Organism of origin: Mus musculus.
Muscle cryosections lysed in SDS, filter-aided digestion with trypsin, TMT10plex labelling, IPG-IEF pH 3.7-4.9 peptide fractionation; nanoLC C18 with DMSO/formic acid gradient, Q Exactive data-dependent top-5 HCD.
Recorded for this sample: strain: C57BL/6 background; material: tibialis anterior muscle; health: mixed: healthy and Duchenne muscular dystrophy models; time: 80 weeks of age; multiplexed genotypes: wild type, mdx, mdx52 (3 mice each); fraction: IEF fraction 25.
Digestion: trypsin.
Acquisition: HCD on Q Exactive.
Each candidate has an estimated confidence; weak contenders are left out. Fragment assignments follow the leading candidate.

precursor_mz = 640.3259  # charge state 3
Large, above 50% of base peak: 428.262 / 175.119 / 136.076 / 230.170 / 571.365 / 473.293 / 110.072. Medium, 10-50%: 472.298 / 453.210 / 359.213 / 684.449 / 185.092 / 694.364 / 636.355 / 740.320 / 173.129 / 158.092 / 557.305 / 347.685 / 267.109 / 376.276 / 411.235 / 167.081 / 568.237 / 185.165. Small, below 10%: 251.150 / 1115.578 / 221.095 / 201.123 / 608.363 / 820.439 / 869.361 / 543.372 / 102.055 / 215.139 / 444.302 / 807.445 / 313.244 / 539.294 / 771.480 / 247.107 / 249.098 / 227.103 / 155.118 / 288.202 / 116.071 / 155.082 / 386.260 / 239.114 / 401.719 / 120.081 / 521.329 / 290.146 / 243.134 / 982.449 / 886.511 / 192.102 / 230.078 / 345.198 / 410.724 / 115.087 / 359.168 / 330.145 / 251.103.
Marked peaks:
175.119  y1
136.076  immonium Y
230.170  whole tag
473.293  b2
453.210  y3
636.355  b3
740.320  y6
158.092  y1-NH3
568.237  y4
608.363  a3
820.439  b5-H2O
869.361  y7
102.055  immonium E
290.146  y2
982.449  y8
410.724  b5-H2O++
Proposed peptide: DK[+229.1629]YTTVLETADYDR - near certain
Molecular formula: C81[13C]4H132N19[15N]O30
Calculated monoisotopic mass: 1917.9523 Da
Explained intensity: 40%
From protein: Nebulin (Neb, A0A571BF58)
Neutral mass: 1917.956 Da